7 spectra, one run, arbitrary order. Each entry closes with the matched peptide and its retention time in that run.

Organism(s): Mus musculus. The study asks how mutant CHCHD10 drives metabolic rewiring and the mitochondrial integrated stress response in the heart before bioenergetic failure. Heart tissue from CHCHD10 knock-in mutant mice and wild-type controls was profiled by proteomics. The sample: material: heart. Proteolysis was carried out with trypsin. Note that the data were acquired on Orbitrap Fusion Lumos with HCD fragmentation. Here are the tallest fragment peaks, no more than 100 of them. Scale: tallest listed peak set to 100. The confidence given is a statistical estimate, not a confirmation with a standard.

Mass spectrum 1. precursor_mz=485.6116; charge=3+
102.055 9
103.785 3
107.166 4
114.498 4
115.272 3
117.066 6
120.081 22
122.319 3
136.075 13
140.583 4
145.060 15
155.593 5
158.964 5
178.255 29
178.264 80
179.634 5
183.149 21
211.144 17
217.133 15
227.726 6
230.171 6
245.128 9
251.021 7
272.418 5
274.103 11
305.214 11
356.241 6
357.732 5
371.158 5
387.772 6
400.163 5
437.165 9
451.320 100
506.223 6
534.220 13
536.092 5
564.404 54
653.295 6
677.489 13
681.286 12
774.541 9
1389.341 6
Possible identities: {"SGEYPFPLIK[TMTpro]": "near certain"}
Marked peaks: 102.055 (immonium E), 117.066 (a(2)), 120.081 (immonium F), 136.075 (immonium Y), 145.060 (b(2)), 183.149 (internal PL-CO), 211.144 (internal PL), 217.133 (internal PF-CO), 245.128 (internal PF), 274.103 (b(3)), 305.214 (whole tag), 387.772 (y(4)^2), 437.165 (b(4)), 451.320 (y(1)), 506.223 (a(5)), 534.220 (b(5)), 564.404 (y(2)), 653.295 (a(6)), 677.489 (y(3)), 681.286 (b(6)), 774.541 (y(4))
Eluted at 74.4 min

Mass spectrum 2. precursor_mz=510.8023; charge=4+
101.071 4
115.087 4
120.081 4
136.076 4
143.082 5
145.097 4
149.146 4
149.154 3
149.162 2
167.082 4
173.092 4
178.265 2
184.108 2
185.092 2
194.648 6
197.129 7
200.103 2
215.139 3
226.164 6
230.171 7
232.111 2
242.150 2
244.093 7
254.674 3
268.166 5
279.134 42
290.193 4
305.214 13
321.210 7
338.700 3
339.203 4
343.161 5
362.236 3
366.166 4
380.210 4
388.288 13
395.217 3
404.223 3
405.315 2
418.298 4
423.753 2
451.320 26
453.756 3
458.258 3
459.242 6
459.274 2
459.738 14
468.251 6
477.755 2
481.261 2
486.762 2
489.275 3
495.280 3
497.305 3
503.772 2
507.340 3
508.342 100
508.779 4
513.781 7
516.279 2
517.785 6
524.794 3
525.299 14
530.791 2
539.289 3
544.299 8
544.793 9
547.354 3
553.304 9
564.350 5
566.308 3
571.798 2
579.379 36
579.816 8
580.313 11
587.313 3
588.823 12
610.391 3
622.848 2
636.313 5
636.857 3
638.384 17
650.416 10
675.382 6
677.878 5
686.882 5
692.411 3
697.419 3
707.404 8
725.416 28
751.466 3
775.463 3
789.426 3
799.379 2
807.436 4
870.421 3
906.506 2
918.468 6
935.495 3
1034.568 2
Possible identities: {"QMK[TMTpro]NEVAALTAAGK[TMTpro]": "near certain"}
Marked peaks: 101.071 (a(1)), 115.087 (internal AA-CO), 143.082 (internal AA), 145.097 (internal TA-CO), 173.092 (internal TA), 197.129 (internal LT-H2O), 200.103 (internal AAG), 215.139 (internal LT), 226.164 (y(1)^2), 232.111 (a(2)), 242.150 (internal VAA), 244.093 (internal NE), 254.674 (y(2)^2), 290.193 (y(3)^2), 305.214 (whole tag), 343.161 (internal NEV), 395.217 (b(4)-NH3^2), 451.320 (y(1)), 459.242 (b(5)-H2O^2), 459.738 (b(5)-NH3^2), 468.251 (b(5)^2), 508.342 (y(2)), 508.779 (b(6)-H2O^2), 517.785 (b(6)^2), 544.299 (b(7)-H2O^2), 544.793 (b(7)-NH3^2), 547.354 (internal K[TMTpro]N), 553.304 (b(7)^2), 564.350 (internal MK[TMTpro]), 579.379 (y(3)), 579.816 (b(8)-H2O^2), 580.313 (b(8)-NH3^2), 588.823 (b(8)^2), 636.857 (b(9)-NH3^2), 650.416 (y(4)), 675.382 (b(3)-NH3), 686.882 (b(10)-H2O^2), 692.411 (b(3)), 751.466 (y(5)), 775.463 (internal K[TMTpro]NEV), 789.426 (b(4)-NH3), 807.436 (internal MK[TMTpro]NE), 918.468 (b(5)-NH3), 935.495 (b(5)), 1034.568 (b(6))
Eluted at 50.5 min

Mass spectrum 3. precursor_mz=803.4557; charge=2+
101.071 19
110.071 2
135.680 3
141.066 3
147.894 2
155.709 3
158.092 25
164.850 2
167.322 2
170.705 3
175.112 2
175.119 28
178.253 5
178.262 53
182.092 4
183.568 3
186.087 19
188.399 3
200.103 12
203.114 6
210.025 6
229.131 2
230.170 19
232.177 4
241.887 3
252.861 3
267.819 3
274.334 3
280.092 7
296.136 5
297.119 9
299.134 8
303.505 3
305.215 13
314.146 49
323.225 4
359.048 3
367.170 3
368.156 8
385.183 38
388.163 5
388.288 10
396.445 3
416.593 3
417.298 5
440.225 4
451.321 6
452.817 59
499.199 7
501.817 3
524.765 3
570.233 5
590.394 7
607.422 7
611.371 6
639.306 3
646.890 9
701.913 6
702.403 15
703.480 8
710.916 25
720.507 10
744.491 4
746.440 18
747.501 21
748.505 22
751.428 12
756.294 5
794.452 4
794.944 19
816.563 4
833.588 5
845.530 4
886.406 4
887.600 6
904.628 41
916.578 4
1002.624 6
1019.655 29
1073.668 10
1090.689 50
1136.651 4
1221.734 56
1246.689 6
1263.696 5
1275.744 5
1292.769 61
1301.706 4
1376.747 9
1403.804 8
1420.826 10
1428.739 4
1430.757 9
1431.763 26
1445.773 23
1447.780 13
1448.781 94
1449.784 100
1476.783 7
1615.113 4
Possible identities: {"NAQAMADALLK[TMTpro]R": "near certain"}
Marked peaks: 101.071 (immonium Q), 158.092 (a(2)), 175.119 (y(1)), 186.087 (b(2)), 200.103 (internal AQ), 296.136 (b(3)-H2O), 297.119 (b(3)-NH3), 305.215 (whole tag), 314.146 (b(3)), 367.170 (b(4)-H2O), 368.156 (b(4)-NH3), 385.183 (b(4)), 499.199 (b(5)-NH3), 501.817 (y(6)-NH3^2), 570.233 (b(6)-NH3), 590.394 (y(2)-NH3), 607.422 (y(2)), 611.371 (y(8)^2), 646.890 (y(9)^2), 701.913 (y(10)-H2O^2), 702.403 (y(10)-NH3^2), 703.480 (y(3)-NH3), 710.916 (y(10)^2), 720.507 (y(3)), 746.440 (y(11)^2), 756.294 (b(8)-NH3), 794.452 (p-H2O^2), 794.944 (p-NH3^2), 816.563 (y(4)-NH3), 833.588 (y(4)), 886.406 (b(9)), 887.600 (y(5)-NH3), 904.628 (y(5)), 1002.624 (y(6)-NH3), 1019.655 (y(6)), 1073.668 (y(7)-NH3), 1090.689 (y(7)), 1221.734 (y(8)), 1275.744 (y(9)-NH3), 1292.769 (y(9)), 1403.804 (y(10)-NH3), 1420.826 (y(10))
Eluted at 52.0 min

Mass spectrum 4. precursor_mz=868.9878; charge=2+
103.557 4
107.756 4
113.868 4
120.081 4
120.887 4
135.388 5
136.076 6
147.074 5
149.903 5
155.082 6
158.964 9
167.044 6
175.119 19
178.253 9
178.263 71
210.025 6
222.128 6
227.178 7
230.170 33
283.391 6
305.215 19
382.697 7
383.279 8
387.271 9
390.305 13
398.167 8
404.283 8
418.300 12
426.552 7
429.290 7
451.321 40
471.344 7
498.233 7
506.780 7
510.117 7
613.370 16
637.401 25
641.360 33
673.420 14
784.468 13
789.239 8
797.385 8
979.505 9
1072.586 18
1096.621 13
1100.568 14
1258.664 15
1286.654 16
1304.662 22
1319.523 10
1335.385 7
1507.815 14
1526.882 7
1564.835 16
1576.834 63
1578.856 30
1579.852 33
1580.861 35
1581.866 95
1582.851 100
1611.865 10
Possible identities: {"ILREEGPSAFWK[TMTpro]": "near certain"}
Marked peaks: 120.081 (immonium F), 227.178 (b(2)), 305.215 (whole tag), 383.279 (b(3)), 451.321 (y(1)), 613.370 (a(5)), 637.401 (y(2)), 641.360 (b(5)), 784.468 (y(3)), 1072.586 (a(10)), 1096.621 (y(7)), 1100.568 (b(10)), 1258.664 (a(11)), 1286.654 (b(11))
Eluted at 55.0 min

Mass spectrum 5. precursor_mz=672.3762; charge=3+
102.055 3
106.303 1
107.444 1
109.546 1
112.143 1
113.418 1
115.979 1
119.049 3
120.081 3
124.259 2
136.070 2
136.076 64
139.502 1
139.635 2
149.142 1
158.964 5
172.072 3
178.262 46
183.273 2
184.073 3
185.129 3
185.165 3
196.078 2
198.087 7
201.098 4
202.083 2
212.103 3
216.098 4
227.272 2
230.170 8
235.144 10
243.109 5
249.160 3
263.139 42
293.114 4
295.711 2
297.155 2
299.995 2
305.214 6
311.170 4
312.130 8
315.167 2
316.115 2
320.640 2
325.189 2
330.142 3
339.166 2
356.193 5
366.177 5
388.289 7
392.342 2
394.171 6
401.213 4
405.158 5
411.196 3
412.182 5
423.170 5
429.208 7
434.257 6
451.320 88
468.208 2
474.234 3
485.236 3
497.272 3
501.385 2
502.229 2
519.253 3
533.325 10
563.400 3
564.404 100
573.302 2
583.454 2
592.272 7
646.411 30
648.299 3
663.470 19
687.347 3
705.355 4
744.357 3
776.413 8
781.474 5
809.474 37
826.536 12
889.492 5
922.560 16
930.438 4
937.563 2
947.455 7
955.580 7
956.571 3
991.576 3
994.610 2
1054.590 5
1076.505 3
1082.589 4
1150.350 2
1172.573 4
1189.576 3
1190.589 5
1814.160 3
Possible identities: {"GGSQVYIGNALEYVLK[TMTpro]": "near certain"}
Marked peaks: 102.055 (immonium E), 136.076 (immonium Y), 172.072 (internal GN), 184.073 (b(3)-H2O), 185.129 (internal AL), 198.087 (internal SQ-H2O), 202.083 (b(3)), 216.098 (internal SQ), 235.144 (internal VY-CO), 243.109 (internal GNA), 263.139 (internal VY), 293.114 (internal EY), 297.155 (internal SQV-H2O), 305.214 (whole tag), 312.130 (b(4)-H2O), 315.167 (internal SQV), 330.142 (b(4)), 356.193 (internal IGNA), 401.213 (a(5)), 411.196 (b(5)-H2O), 412.182 (b(5)-NH3), 429.208 (b(5)), 451.320 (y(1)), 564.404 (y(2)), 592.272 (b(6)), 663.470 (y(3)), 687.347 (b(7)-H2O), 705.355 (b(7)), 826.536 (y(4)), 930.438 (b(10)-NH3), 937.563 (y(5)-H2O), 947.455 (b(10)), 955.580 (y(5)), 1189.576 (b(12))
Eluted at 96.4 min

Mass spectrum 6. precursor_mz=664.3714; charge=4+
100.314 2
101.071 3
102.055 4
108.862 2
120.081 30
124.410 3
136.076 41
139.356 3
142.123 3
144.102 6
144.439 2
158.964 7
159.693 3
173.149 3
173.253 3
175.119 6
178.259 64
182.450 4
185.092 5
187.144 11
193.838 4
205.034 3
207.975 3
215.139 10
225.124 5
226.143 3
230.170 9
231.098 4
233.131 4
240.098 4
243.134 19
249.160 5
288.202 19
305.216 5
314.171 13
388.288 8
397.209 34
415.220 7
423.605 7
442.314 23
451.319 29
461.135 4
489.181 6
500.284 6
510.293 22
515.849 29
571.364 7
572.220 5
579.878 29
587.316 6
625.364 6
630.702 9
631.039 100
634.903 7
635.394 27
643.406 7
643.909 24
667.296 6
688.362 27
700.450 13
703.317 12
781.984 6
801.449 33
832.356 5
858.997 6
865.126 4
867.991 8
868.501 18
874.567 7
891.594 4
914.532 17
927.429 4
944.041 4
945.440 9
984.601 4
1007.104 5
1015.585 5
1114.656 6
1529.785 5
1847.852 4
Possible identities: {"ITTEEEIEFYIQQFK[TMTpro]K[TMTpro]": "near certain"}
Marked peaks: 101.071 (immonium Q), 102.055 (immonium E), 120.081 (immonium F), 136.076 (immonium Y), 187.144 (a(2)), 215.139 (b(2)), 305.216 (whole tag), 442.314 (y(2)^2), 451.319 (y(1)), 489.181 (internal TEEE), 515.849 (y(3)^2), 571.364 (y(4)-NH3^2), 579.878 (y(4)^2), 635.394 (y(5)-NH3^2), 643.909 (y(5)^2), 700.450 (y(6)^2), 703.317 (b(6)), 781.984 (y(7)^2), 927.429 (b(8)-H2O), 945.440 (b(8))
Eluted at 103.1 min

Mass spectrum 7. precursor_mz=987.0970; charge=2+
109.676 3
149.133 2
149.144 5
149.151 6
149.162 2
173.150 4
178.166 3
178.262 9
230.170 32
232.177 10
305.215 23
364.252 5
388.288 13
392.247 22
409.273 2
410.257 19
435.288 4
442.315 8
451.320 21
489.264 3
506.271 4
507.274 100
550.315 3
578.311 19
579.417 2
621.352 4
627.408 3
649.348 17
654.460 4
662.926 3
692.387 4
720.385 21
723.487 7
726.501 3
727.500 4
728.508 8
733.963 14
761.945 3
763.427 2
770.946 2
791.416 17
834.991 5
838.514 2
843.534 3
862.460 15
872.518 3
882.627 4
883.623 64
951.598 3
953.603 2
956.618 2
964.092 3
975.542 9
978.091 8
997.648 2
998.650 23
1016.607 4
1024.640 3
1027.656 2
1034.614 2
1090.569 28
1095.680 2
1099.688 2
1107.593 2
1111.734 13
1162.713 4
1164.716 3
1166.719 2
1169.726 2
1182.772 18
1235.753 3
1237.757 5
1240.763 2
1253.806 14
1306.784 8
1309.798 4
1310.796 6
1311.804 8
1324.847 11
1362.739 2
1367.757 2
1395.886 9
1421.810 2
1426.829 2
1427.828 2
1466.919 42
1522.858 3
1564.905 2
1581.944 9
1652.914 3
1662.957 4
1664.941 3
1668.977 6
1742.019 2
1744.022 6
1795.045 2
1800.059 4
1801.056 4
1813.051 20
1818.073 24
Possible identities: {"[TMTpro]-SN[Deamidated]AAAAALDK[TMTpro]K[TMTpro]": "near certain"}
Marked peaks: 305.215 (whole tag), 364.252 (a(1)), 392.247 (b(1)), 451.320 (y(1)), 489.264 (b(2)-H2O), 507.274 (b(2)), 550.315 (a(3)), 578.311 (b(3)), 621.352 (a(4)), 627.408 (y(6)^2), 649.348 (b(4)), 662.926 (y(7)^2), 692.387 (a(5)), 720.385 (b(5)), 733.963 (y(9)^2), 761.945 (b(10)^2), 763.427 (a(6)), 791.416 (b(6)), 862.460 (b(7)), 883.623 (y(2)), 975.542 (b(8)), 978.091 (p-H2O^2), 998.650 (y(3)), 1090.569 (b(9)), 1111.734 (y(4)), 1182.772 (y(5)), 1253.806 (y(6)), 1324.847 (y(7)), 1395.886 (y(8)), 1466.919 (y(9)), 1581.944 (y(10))
Eluted at 43.2 min